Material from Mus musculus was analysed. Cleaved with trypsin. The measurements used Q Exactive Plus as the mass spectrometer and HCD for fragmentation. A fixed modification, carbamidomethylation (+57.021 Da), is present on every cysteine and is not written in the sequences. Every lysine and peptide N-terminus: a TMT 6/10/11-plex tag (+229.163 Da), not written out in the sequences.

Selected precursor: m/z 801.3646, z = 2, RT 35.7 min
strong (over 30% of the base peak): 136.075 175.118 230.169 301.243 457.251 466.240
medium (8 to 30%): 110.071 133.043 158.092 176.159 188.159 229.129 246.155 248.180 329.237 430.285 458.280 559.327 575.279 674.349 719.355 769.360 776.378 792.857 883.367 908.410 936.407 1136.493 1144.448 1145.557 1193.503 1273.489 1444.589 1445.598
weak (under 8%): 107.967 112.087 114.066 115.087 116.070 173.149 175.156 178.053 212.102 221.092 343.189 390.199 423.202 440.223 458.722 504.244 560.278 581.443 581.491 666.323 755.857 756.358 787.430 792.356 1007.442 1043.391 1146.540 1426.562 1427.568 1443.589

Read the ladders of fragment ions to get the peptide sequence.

Neutral mass 1600.715 Da (precursor m/z 801.3646, 2+).

y-ion ladder, read starting at the C-terminus, from H2O plus a proton (19.018):
y1 175.118: +156.100 = R
y2 246.155: +71.037 = A
y4 466.240: +220.085 = a gap, perhaps G + Y
y6 666.323: +200.083 = a gap, perhaps A + E
y8 883.367: +217.044 = a gap, perhaps C(+57.02) + G
y9 1043.391: +160.024 = C(+57.02)
y10 1144.448: +101.057 = T
y11 1273.489: +129.041 = E
Remainder from the last y ion to MH+: 328.23 = V with the terminal +229.16

Reading the b ions from the N-terminus, with a proton (1.007) as the start:
b1 329.237: +328.230 = V with the terminal +229.16
b2 458.280: +129.043 = E
b3 559.327: +101.047 = T
b4 719.355: +160.028 = C(+57.02)
b5 776.378: +57.023 = G
b6 936.407: +160.029 = C(+57.02)
b7 1007.442: +71.035 = A
b8 1136.493: +129.051 = E
b9 1193.503: +57.010 = G
Whole peptide (MH+, less water) minus the last b ion: 390.21 = a stretch of undetermined residues

Between the cleavages of b 1193.503 and y 246.155, by the precursor mass: 163.07 = Y

The peptide matched here is VETCGCAEGYAR; its mass is calculated as 1600.718 Da.

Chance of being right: 99%
Peak identities: Imm-R-NH3 = 112.087 | Imm-C(cam) = 133.043 | Imm-Y = 136.075 | y1-NH3 = 158.092 | y1 = 175.118 | internal-GY = 221.092 | y2-NH3 = 229.129 | intact tag = 230.169 | y2 = 246.155 | a1 = 301.243 | b1 = 329.237 | a2 = 430.285 | b2 = 458.280 | y4 = 466.240 | b3 = 559.327 | y6 = 666.323 | b4 = 719.355 | b5 = 776.378 | parent-H2O^2 = 792.356 | parent-NH3^2 = 792.857 | y8 = 883.367 | a6 = 908.410 | b6 = 936.407 | b7 = 1007.442 | y9 = 1043.391 | b8 = 1136.493 | y10 = 1144.448 | b9 = 1193.503 | y11 = 1273.489